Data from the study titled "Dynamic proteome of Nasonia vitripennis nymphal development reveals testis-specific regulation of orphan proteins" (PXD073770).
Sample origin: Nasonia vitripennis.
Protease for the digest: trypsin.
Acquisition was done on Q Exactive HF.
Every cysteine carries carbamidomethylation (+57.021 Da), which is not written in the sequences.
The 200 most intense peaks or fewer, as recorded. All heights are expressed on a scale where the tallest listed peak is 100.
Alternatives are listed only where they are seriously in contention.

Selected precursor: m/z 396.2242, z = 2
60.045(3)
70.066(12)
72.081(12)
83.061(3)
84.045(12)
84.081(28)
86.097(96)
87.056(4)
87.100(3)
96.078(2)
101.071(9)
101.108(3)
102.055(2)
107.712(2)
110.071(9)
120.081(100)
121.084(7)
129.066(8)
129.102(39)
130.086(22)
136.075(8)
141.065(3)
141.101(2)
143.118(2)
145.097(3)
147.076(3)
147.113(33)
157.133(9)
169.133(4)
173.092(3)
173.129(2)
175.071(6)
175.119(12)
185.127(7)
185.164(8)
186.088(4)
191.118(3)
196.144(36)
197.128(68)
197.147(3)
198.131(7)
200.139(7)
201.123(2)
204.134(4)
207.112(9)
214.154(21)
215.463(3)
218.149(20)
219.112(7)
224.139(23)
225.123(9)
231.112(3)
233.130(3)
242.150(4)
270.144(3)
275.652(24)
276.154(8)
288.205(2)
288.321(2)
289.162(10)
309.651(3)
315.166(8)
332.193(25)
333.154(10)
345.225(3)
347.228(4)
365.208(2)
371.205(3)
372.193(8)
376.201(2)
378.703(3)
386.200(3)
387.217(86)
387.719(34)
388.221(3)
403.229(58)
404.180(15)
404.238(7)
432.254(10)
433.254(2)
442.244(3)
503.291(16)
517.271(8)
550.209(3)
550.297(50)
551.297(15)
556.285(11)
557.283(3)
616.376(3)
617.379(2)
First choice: QLFANAK
Conf.: 99%
Could also be: none in contention
PTMs: none | Precursor mass error: +0.1 ppm | Bond coverage: 5 of 6 | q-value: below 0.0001 | Species: Nasonia vitripennis | Measured neutral mass: 790.434 Da
Annotation: 147.113 [y1] | 218.149 [y2] | 332.193 [y3] | 403.229 [y4] | 550.297 [y5] | 275.652 [y5^2] | 242.150 [b2] | 129.102 [y1-18] | 130.086 [y1-17] | 200.139 [y2-18] | 201.123 [y2-17] | 315.166 [y3-17] | 386.200 [y4-17] | 224.139 [b2-18] | 225.123 [b2-17] | 371.205 [b3-18] | 372.193 [b3-17] | 442.244 [b4-18] | 556.285 [b5-18] | 101.071 [a1] | 214.154 [a2] | 387.217 [prec-18^2] | 186.088 [internal AN] | 191.118 [internal FA-28] | 219.112 [internal FA] | 333.154 [internal FAN] | 84.045 [immonium Q-17] | 84.081 [immonium K-17] | 86.097 [immonium L/I] | 87.056 [immonium N] | 101.108 [immonium K] | 120.081 [immonium F] | 87.100 [immonium L/I M+1] | 121.084 [immonium F M+1] | 276.154 [y5^2 M+1] | 387.719 [prec-18^2 M+1] | 388.221 [prec-18^2 M+2] | 551.297 [y5 M+1] | 557.283 [b5-18 M+1]